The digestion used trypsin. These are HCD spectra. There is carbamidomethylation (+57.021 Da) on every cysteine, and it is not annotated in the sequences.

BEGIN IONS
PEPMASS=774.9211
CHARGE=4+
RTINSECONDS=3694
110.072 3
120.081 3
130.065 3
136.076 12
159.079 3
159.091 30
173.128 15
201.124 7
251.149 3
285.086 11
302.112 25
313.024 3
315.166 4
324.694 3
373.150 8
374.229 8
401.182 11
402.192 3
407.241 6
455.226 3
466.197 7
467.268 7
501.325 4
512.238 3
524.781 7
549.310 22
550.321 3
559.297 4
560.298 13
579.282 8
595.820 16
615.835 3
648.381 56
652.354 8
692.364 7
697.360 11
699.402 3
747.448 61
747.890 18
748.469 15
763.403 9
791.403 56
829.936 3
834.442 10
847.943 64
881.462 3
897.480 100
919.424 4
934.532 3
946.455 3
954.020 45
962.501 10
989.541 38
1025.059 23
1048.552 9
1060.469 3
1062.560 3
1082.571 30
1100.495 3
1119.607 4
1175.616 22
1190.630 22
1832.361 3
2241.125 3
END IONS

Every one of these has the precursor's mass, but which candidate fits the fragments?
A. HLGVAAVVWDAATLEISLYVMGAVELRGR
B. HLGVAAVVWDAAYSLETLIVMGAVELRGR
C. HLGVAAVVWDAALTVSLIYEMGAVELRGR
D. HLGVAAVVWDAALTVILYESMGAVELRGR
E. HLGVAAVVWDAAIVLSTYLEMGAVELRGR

E, which is HLGVAAVVWDAAIVLSTYLEMGAVELRGR. b and y ion matches: 21 for A, 21 for B, 24 for C, 22 for D and 27 for E.

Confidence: very strong, 99%
Peak labels:
110.072 imm. H
136.076 imm. Y
159.091 imm. W
173.128 LS-CO internal
201.124 LS internal
251.149 b2
302.112 WD internal
324.694 b7^2
373.150 WDA internal
374.229 b8^2
401.182 VWD internal
407.241 b4
467.268 b9^2
501.325 y4
524.781 b10^2
549.310 b6
559.297 y10^2
560.298 b11^2
595.820 b12^2
615.835 y11^2
648.381 b7
652.354 b13^2
697.360 y12^2
747.448 b8
747.890 y13^2
791.403 y14^2
847.943 y15^2
897.480 y16^2
954.020 y17^2
989.541 y18^2
1025.059 y19^2
1048.552 b10
1082.571 y20^2
1175.616 y21^2
1190.630 b12